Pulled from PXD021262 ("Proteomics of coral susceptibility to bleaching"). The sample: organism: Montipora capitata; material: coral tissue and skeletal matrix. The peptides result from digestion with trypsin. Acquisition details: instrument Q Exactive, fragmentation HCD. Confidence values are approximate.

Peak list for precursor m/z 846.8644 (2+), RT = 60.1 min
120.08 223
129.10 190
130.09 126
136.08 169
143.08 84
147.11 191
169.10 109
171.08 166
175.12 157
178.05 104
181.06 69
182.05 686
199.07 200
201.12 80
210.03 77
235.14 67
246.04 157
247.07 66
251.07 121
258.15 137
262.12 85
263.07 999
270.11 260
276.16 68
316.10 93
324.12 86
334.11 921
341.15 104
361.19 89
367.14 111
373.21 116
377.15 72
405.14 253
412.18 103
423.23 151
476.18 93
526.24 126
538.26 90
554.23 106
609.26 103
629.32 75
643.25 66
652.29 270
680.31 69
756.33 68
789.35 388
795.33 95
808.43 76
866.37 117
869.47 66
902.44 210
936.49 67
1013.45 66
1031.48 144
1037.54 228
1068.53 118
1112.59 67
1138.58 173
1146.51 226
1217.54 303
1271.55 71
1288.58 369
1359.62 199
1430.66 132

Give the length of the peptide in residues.
It contains 15 residues.

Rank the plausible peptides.
DM(ox)AAAADELHNDFEK (99%)

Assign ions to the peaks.
120.08 -> immonium F, 129.10 -> y1-18, 130.09 -> y1-17, 143.08 -> internal AA, 147.11 -> y1, 199.07 -> b2-64, 258.15 -> y2-18, 263.07 -> b2, 270.11 -> b3-64, 276.16 -> y2, 316.10 -> b3-18, 334.11 -> b3, 341.15 -> b4-64, 367.14 -> internal HND, 377.15 -> a4, 405.14 -> b4, 412.18 -> b5-64, 423.23 -> y3, 476.18 -> b5, 538.26 -> y4, 652.29 -> y5, 680.31 -> y12^2, 789.35 -> y6, 902.44 -> y7, 1031.48 -> y8, 1146.51 -> y9, 1217.54 -> y10, 1271.55 -> y11-17, 1288.58 -> y11, 1359.62 -> y12, 1430.66 -> y13

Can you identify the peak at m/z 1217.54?
The ion observed at m/z 1217.54 is y10. It represents the last 10 residues (ADELHNDFEK), charge 1+.

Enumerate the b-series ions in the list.
b2, b3, b4 and b5.